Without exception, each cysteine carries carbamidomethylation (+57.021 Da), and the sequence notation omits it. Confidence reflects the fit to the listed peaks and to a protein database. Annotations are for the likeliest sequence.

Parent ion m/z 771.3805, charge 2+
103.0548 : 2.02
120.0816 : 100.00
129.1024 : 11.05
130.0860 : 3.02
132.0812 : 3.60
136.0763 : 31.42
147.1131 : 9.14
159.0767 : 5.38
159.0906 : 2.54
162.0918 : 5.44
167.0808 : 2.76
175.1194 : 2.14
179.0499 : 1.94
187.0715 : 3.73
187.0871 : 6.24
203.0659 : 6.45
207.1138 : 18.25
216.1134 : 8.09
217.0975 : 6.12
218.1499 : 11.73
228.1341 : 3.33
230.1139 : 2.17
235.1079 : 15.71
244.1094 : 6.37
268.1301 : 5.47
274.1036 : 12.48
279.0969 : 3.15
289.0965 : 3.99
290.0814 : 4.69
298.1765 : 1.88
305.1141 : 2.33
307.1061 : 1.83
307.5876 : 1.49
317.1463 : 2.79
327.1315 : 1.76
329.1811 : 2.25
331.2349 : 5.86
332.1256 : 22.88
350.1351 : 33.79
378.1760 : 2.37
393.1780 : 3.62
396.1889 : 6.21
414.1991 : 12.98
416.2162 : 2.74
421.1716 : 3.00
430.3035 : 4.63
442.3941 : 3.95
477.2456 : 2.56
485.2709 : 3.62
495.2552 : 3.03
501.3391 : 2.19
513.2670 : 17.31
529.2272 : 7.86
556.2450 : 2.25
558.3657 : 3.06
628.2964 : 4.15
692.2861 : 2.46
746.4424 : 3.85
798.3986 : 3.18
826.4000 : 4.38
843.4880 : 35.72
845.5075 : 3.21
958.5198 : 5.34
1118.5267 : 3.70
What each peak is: 147.11: y1, 218.15: y2, 331.23: y3, 430.30: y4, 501.34: y5, 558.37: y6, 746.44: y8, 843.49: y9, 958.52: y10, 235.11: b2, 350.14: b3, 421.17: b4, 129.10: y1-H2O, 130.09: y1-NH3, 217.10: b2-H2O, 332.13: b3-H2O, 207.11: a2, 393.18: a4, 159.08: int. TG, 187.07: int. DA, 203.07: int. SD, 228.13: int. GAV, 230.11: int. TGA, 274.10: int. SDA, 279.10: int. YD, 317.15: int. STGA, 329.18: int. TGAV, 414.20: int. PSTGA, 513.27: int. PSTGAV, 120.08: immonium F, 136.08: immonium Y
Top candidate: FSDAYDPSTGAVIAK (confidence 99%)
PTMs: none | Calculated mass: 1540.7409 Da | Precursor mass error: +3.6 ppm | Explained intensity: 77% | Bonds covered: 12 of 14 | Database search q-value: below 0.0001 | Precursor neutral mass: 1540.746 Da

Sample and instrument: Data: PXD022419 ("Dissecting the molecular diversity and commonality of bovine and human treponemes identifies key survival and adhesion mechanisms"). Conditions of this sample: material: cell pellet. The sample was digested using trypsin. The instrument used was Q Exactive.